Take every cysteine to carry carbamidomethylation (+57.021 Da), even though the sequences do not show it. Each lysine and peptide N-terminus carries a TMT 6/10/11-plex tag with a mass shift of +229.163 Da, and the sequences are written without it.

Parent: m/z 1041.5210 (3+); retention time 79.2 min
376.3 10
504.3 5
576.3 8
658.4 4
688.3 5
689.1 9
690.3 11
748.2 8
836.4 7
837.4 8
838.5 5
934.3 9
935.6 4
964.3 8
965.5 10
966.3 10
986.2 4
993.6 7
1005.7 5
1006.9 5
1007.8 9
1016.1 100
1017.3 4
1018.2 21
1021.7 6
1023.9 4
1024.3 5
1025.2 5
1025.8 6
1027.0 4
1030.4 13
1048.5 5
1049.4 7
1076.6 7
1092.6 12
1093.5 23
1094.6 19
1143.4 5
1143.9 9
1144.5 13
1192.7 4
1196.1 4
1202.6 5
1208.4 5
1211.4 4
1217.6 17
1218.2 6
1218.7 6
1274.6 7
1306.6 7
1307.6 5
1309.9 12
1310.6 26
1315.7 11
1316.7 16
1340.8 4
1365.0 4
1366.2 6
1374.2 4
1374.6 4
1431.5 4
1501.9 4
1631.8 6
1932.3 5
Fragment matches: 376.3 [y1 +K], 504.3 [y2 +Q], 836.4 [y5 +FNA], 965.5 [y6 +Q[Deamidated]], 1093.5 [y7 +Q], 1192.7 [y8 +V], 1306.6 [y9 +N], 748.2 [b4], 934.3 [b6 +AD], 1048.5 [b7 +N], 1202.6 [b9 +PG], 1315.7 [b10 +I], 1501.9 [b12 +DA], 966.3 [b16²⁺], 1144.5 [b19²⁺ +VQQ[Deamidated]], 1217.6 [b20²⁺ +F], 1274.6 [b21²⁺ +N], 1310.6 [b22²⁺ +A], 1076.6 [y7-NH3], 1030.4 [b7-H2O], 689.1 [y4 or y10²⁺], 1094.6 [y7 isotope], 1307.6 [y9 isotope]
Proposed sequence: EEFLADNPGIDAEDANVQQ[Deamidated]FNAQK
Reliability: very low, 35%
Other contenders: EEFLADNPGIDAEDANVQQFN[Deamidated]AQK [very low, 25%]; EEFLADNPGIDAEDAN[Deamidated]VQQFNAQK [very low, 15%]; EEFLADNPGIDAEDANVQ[Deamidated]QFNAQK [very low, 10%]
Too few site-determining ions to place the modification firmly.
Protein: Acidic protein MsyB (msyB, P25738) | Organism: Escherichia coli | Neutral mass: 3121.541 Da

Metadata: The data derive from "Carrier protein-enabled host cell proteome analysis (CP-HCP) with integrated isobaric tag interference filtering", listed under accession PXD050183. Source species: Escherichia coli. Sample conditions: strain: DH5-alpha; material: cell lysate digest; medium: LB broth. The protease used was trypsin. Instrument used: Orbitrap Fusion. Fragmentation used: CID. Fragment masses are of low resolution, good to about 0.5 m/z.